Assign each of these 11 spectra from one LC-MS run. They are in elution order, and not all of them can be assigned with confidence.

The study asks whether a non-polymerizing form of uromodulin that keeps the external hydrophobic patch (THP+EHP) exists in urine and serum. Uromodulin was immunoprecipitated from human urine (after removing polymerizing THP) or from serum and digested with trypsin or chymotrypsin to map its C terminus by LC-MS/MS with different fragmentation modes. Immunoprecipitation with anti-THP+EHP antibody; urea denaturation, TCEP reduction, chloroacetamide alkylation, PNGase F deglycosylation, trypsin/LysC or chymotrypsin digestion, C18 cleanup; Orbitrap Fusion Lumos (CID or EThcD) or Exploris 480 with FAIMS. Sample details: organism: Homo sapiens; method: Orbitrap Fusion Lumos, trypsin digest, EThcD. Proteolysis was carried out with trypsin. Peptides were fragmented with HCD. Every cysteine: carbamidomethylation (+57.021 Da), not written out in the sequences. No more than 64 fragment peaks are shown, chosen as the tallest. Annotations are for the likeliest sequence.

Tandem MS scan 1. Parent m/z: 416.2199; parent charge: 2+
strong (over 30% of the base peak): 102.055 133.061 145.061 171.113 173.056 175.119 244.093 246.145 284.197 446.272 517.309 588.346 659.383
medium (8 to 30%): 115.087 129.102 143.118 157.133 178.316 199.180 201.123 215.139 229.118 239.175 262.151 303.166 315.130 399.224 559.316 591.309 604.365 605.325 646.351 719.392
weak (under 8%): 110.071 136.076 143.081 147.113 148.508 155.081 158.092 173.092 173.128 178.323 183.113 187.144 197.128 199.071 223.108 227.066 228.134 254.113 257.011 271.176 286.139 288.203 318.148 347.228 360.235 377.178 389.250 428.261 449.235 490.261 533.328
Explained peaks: 173.056 [b(1)] | 517.309 [y(5)] | 659.383 [y(7)] | 446.272 [y(4)] | 244.093 [b(2)] | 588.346 [y(6)] | 145.061 [a(1)] | 175.119 [y(1)] | 102.055 [imm E] | 315.130 [b(3)] | 215.139 [internal-TI] | 115.087 [internal-AA-CO] | 428.261 [y(4)-H2O] | 389.250 [y(3)] | 143.081 [internal-AA] | 288.203 [y(2)] | 197.128 [internal-TI-H2O] | 271.176 [y(2)-NH3] | 158.092 [y(1)-NH3] | 187.144 [internal-TI-CO]
Potential peptides: {"[Carbamyl]-EAAAGTIR": "90%"}
Mods: carbamylation on the N-terminus
Matched intensity: 49%

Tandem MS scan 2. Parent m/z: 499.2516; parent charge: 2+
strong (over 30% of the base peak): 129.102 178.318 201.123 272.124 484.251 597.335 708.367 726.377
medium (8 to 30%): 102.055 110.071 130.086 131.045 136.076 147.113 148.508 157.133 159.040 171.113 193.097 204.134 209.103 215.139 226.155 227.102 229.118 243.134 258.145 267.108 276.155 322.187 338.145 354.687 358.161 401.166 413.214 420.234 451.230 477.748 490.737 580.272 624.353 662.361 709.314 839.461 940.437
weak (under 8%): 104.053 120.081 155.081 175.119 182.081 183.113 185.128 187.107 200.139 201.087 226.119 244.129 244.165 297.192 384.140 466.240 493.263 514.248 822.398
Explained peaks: 597.335 [y(5)] | 726.377 [y(6)] | 484.251 [y(4)] | 272.124 [b(2)] | 129.102 [y(1)-H2O] | 708.367 [y(6)-H2O] | 413.214 [y(3)] | 401.166 [b(3)] | 839.461 [y(7)] | 451.230 [internal-ELAH] | 159.040 [b(1)] | 243.134 [internal-LE] | 276.155 [y(2)] | 267.108 [internal-HE] | 258.145 [y(2)-H2O] | 420.234 [y(7)²⁺] | 215.139 [internal-LE-CO] | 131.045 [a(1)] | 147.113 [y(1)] | 157.133 [internal-LA-CO] | 322.187 [internal-LAH] | 338.145 [internal-AHE] | 490.737 [p-NH3²⁺] | 130.086 [y(1)-NH3] | 110.071 [imm H] | 102.055 [imm E] | 354.687 [y(6)-H2O²⁺] | 209.103 [internal-AH] | 244.129 [a(2)] | 466.240 [y(4)-H2O] | 185.128 [internal-LA] | 514.248 [b(4)]
Potential peptides: {"[Carbamyl]-DLELAHEK": "90%"}
Mods: carbamylation on the N-terminus
Matched intensity: 65%

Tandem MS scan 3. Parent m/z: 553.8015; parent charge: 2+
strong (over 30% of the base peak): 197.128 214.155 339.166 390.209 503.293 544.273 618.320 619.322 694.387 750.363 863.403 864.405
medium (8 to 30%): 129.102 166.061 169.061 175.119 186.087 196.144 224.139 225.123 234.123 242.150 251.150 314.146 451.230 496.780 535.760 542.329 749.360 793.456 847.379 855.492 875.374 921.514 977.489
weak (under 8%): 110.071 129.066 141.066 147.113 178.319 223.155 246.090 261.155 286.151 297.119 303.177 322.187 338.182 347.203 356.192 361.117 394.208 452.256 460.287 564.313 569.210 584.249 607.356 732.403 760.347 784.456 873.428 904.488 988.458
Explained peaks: 694.387 [y(6)] | 921.514 [y(8)] | 793.456 [y(7)] | 175.119 [y(1)] | 186.087 [b(2)] | 314.146 [b(3)] | 169.061 [b(2)-NH3] | 607.356 [y(5)] | 460.287 [y(4)] | 347.203 [y(3)] | 452.256 [y(8)-H2O²⁺] | 297.119 [b(3)-NH3] | 904.488 [y(8)-NH3] | 286.151 [a(3)]
Potential peptides: {"GQQVSFIATR": "99%"}
Mods: none
Matched intensity: 16%

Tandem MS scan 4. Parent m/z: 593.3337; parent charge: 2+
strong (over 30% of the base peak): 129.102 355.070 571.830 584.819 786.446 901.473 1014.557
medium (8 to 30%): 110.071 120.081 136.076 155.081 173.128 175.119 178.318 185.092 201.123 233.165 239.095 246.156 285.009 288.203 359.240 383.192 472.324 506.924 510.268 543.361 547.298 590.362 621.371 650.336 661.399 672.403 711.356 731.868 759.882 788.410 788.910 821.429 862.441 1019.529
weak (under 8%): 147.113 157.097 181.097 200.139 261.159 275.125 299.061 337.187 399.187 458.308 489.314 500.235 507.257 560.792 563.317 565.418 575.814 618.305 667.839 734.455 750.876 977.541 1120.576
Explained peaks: 584.819 [p-NH3²⁺] | 901.473 [y(8)] | 1014.557 [y(9)] | 786.446 [y(7)] | 543.361 [y(5)] | 175.119 [y(1)] | 672.403 [y(6)] | 472.324 [y(4)] | 246.156 [y(2)] | 383.192 [b(3)-NH3] | 359.240 [y(3)]
Potential peptides: {"[Carbamyl]-KLDNEALLAR": "90%"}
Mods: carbamylation on the N-terminus
Matched intensity: 35%

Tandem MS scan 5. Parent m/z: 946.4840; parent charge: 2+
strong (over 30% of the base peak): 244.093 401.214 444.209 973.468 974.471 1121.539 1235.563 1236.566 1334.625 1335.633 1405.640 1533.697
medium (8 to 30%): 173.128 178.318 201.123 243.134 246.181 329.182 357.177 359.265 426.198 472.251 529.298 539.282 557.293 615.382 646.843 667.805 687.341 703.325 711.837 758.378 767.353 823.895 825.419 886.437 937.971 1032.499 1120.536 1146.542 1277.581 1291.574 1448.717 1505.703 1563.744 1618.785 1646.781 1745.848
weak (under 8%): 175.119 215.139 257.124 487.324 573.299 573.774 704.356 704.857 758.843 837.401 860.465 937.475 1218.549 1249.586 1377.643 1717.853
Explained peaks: 1405.640 [b(12)] | 1533.697 [b(13)] | 1646.781 [b(14)] | 767.353 [b(13)²⁺] | 246.181 [y(2)] | 1745.848 [b(15)] | 1032.499 [b(8)] | 243.134 [b(2)] | 825.419 [y(14)²⁺] | 1277.581 [b(10)] | 703.325 [b(12)²⁺] | 1146.542 [b(9)] | 359.265 [y(3)] | 646.843 [y(11)²⁺] | 937.971 [p-NH3²⁺] | 823.895 [b(14)²⁺] | 667.805 [b(11)²⁺] | 886.437 [b(7)-NH3] | 1618.785 [a(14)] | 615.382 [y(6)] | 1505.703 [a(13)] | 1717.853 [a(15)] | 1377.643 [a(12)] | 487.324 [y(4)] | 215.139 [a(2)] | 758.843 [b(13)-NH3²⁺] | 860.465 [y(8)] | 937.475 [p-H2O²⁺] | 573.774 [b(9)²⁺] | 704.857 [y(12)²⁺+i] | 704.356 [y(12)²⁺] | 1249.586 [a(10)] | 257.124 [internal-GAQ]
Potential peptides: {"IELEDRFENMGAQLVK": "99%"}
Mods: none
Matched intensity: 38%

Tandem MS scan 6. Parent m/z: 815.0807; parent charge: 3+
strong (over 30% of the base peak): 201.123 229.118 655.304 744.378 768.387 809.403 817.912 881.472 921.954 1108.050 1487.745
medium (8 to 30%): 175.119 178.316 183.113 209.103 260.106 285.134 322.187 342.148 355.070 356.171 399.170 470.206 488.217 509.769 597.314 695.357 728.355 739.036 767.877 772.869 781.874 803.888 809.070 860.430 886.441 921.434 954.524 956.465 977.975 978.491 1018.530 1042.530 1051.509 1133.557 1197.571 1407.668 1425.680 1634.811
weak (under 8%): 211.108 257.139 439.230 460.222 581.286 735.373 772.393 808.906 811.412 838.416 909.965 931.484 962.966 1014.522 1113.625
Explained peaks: 768.387 [y(6)] | 1487.745 [y(13)] | 201.123 [a(2)] | 809.403 [b(8)] | 744.378 [y(13)²⁺] | 881.472 [y(7)] | 817.912 [y(14)²⁺] | 229.118 [b(2)] | 921.954 [y(16)²⁺] | 655.304 [y(5)] | 1108.050 [y(20)²⁺] | 886.441 [y(15)²⁺] | 1018.530 [y(8)] | 1042.530 [y(19)²⁺] | 809.070 [p-H2O³⁺] | 739.036 [y(20)³⁺] | 1425.680 [b(14)] | 488.217 [b(5)] | 1133.557 [y(9)] | 285.134 [internal-HF] | 356.171 [internal-AHF] | 509.769 [y(8)²⁺] | 781.874 [b(15)²⁺] | 399.170 [b(4)-H2O] | 175.119 [y(1)] | 1634.811 [y(14)] | 956.465 [b(9)] | 772.869 [b(15)-H2O²⁺] | 695.357 [y(19)³⁺] | 209.103 [internal-AH] | 470.206 [b(5)-H2O] | 260.106 [internal-MGA] | 1407.668 [b(14)-H2O] | 342.148 [b(3)-H2O] | 322.187 [internal-IAH] | 439.230 [y(3)] | 460.222 [a(5)] | 838.416 [b(16)²⁺] | 211.108 [b(2)-H2O] | 257.139 [internal-HF-CO] | 735.373 [y(13)-H2O²⁺] | 808.906 [y(14)-H2O²⁺]
Potential peptides: {"EVMGAIAHFPGTVDHILSEYTR": "90%"}
Mods: none
Matched intensity: 82%

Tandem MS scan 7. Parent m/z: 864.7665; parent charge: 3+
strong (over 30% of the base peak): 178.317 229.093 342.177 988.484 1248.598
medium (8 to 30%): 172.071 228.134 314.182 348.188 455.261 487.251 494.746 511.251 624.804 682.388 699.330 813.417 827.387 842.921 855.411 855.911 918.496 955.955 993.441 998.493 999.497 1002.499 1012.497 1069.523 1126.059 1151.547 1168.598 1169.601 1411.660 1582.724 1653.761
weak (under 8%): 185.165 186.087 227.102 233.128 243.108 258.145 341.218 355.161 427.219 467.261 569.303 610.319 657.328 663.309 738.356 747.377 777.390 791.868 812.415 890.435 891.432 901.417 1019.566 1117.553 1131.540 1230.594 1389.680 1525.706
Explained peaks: 1248.598 [y(12)] | 229.093 [b(3)] | 988.484 [y(10)] | 342.177 [b(4)] | 1069.523 [y(21)²⁺] | 314.182 [a(4)] | 682.388 [b(7)] | 1582.724 [y(15)] | 172.071 [b(2)] | 955.955 [y(19)²⁺] | 511.251 [y(5)] | 1411.660 [y(13)] | 455.261 [b(5)] | 1126.059 [y(22)²⁺] | 827.387 [y(16)²⁺] | 228.134 [internal-IN] | 1653.761 [y(16)] | 494.746 [y(10)²⁺] | 624.804 [y(12)²⁺] | 1151.547 [y(11)] | 348.188 [y(4)] | 1012.497 [y(20)²⁺] | 891.432 [y(9)] | 610.319 [y(6)] | 1525.706 [y(14)] | 791.868 [y(15)²⁺] | 569.303 [b(6)] | 243.108 [internal-AGN] | 1230.594 [y(12)-H2O] | 341.218 [internal-IIN] | 747.377 [y(7)] | 258.145 [internal-LGS] | 1117.553 [y(22)-NH3²⁺]
Potential peptides: {"[Carbamyl]-GAGIINLGSIAGNYPYPGSHVYGGSK": "90%"}
Mods: carbamylation on the N-terminus
Matched intensity: 69%

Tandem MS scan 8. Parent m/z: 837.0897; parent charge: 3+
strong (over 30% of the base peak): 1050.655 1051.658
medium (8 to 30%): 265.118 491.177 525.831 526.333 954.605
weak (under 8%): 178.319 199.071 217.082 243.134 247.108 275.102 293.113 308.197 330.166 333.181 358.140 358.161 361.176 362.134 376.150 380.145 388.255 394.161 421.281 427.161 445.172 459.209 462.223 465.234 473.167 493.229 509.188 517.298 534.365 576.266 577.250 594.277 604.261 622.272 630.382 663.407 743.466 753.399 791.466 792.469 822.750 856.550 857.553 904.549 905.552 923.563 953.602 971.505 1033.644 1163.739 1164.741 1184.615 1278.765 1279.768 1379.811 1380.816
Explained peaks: 971.505 [y(8)] | 1184.615 [y(10)] | 753.399 [y(6)]
Potential peptides: {"[Carbamyl]-HVNTSSDSEVLLNVFAHELAQR": "30%"}

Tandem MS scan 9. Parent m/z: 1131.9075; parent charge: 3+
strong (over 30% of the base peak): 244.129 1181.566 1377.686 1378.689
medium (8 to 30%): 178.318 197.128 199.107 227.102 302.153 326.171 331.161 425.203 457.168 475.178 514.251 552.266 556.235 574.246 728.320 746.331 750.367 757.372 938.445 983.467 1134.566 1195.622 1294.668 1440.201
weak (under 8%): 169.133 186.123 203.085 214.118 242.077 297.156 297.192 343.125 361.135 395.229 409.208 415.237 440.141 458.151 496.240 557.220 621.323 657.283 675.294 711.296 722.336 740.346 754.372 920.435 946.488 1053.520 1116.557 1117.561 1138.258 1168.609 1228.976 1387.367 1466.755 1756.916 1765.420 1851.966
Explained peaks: 302.153 [b(3)] | 1134.566 [y(21)²⁺] | 1294.668 [y(24)-H2O²⁺] | 203.085 [b(2)] | 415.237 [b(4)] | 186.123 [y(2)-H2O]
Potential peptides: {"MAVLVTNGQLPYPFGHDTTGYQVNDLAATLGK selected as M+2": "30%", "MAVLVTN[Deamidated]GQLPYPFGHDTTGYQVNDLAATLGK selected as M+1": "10%", "MAVLVTNGQLPYPFGHDTTGYQVN[Deamidated]DLAATLGK selected as M+1": "5%"}
Either deamidation, or the instrument picked a heavier isotope.

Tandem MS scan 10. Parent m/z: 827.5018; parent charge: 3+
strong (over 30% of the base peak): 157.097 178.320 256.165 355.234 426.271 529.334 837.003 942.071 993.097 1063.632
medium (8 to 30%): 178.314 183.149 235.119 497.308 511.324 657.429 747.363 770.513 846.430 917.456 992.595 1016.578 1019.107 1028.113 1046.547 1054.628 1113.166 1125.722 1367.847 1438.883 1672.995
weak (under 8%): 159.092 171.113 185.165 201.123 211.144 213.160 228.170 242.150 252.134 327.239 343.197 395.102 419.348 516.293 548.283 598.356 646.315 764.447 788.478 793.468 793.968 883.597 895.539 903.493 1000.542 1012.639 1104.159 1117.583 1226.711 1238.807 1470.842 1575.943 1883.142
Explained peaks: 256.165 [b(2)] | 837.003 [y(15)²⁺] | 355.234 [b(3)] | 942.071 [y(17)²⁺] | 426.271 [b(4)] | 1063.632 [y(20)²⁺] | 993.097 [y(18)²⁺+i] | 157.097 [b(1)] | 529.334 [y(5)] | 992.595 [y(18)²⁺] | 1672.995 [y(15)] | 1113.166 [y(21)²⁺] | 497.308 [b(5)] | 1028.113 [y(19)²⁺] | 1019.107 [y(19)-H2O²⁺] | 657.429 [y(6)] | 1125.722 [y(10)] | 1054.628 [y(20)-H2O²⁺] | 1438.883 [y(13)] | 1367.847 [y(12)] | 511.324 [y(5)-H2O] | 235.119 [internal-PH] | 770.513 [y(7)] | 183.149 [internal-PI-CO] | 1012.639 [y(9)] | 883.597 [y(8)] | 598.356 [b(6)] | 548.283 [internal-PHAEI] | 228.170 [a(2)] | 201.123 [y(2)-NH3] | 242.150 [internal-VAA] | 788.478 [y(14)²⁺] | 171.113 [internal-VA] | 1238.807 [y(11)] | 211.144 [internal-PI] | 327.239 [a(3)] | 1104.159 [y(21)-H2O²⁺] | 1575.943 [y(14)] | 1883.142 [y(17)] | 343.197 [internal-VAAT] | 516.293 [internal-PIPHA]
Potential peptides: {"[Carbamyl]-LVVAATPIPHAEILELIKPTLAK": "90%"}
Mods: carbamylation on the N-terminus
Matched intensity: 82%

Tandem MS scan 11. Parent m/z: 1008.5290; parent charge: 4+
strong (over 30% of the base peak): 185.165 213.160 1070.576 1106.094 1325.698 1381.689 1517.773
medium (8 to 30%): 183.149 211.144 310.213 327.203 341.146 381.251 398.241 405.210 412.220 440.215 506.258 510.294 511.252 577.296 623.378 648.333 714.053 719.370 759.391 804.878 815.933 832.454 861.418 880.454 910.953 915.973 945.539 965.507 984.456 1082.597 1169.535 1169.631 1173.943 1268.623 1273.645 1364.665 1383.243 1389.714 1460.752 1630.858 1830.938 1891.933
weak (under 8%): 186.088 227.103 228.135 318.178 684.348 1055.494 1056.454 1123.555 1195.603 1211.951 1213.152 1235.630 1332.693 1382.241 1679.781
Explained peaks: 1070.576 [y(22)²⁺] | 185.165 [a(2)] | 1381.689 [b(13)] | 1517.773 [y(16)] | 1106.094 [y(23)²⁺] | 213.160 [b(2)] | 1325.698 [y(27)²⁺] | 832.454 [y(9)] | 341.146 [internal-PEN] | 915.973 [y(19)²⁺] | 1389.714 [y(14)] | 327.203 [b(3)] | 719.370 [y(8)] | 965.507 [y(20)²⁺] | 648.333 [y(7)] | 1169.631 [y(12)] | 511.252 [internal-PENVA] | 759.391 [y(16)²⁺] | 577.296 [y(6)] | 440.215 [internal-PENV] | 506.258 [y(5)] | 211.144 [internal-LP] | 910.953 [b(17)²⁺] | 510.294 [internal-PLVAE] | 310.213 [internal-PLV] | 1273.645 [y(38)³⁺] | 945.539 [y(10)] | 815.933 [y(17)²⁺] | 381.251 [internal-VAPL] | 405.210 [y(4)] | 1082.597 [y(11)] | 1630.858 [y(17)] | 183.149 [internal-LP-CO] | 1460.752 [y(15)] | 880.454 [y(18)²⁺] | 714.053 [y(22)³⁺] | 861.418 [b(16)²⁺] | 623.378 [internal-PLVAEL] | 1830.938 [y(19)] | 1891.933 [b(18)] | 398.241 [b(4)] | 1364.665 [b(13)-NH3] | 186.088 [internal-NA] | 1332.693 [y(13)] | 1211.951 [y(36)³⁺] | 227.103 [internal-PE] | 1235.630 [y(37)³⁺] | 318.178 [y(3)] | 228.135 [internal-LN] | 1382.241 [y(28)²⁺]
Potential peptides: {"VLNADNAAYAHQLPENVAPLVAELGAGYSHILAAATSNGK": "90%"}
Mods: none
Matched intensity: 87%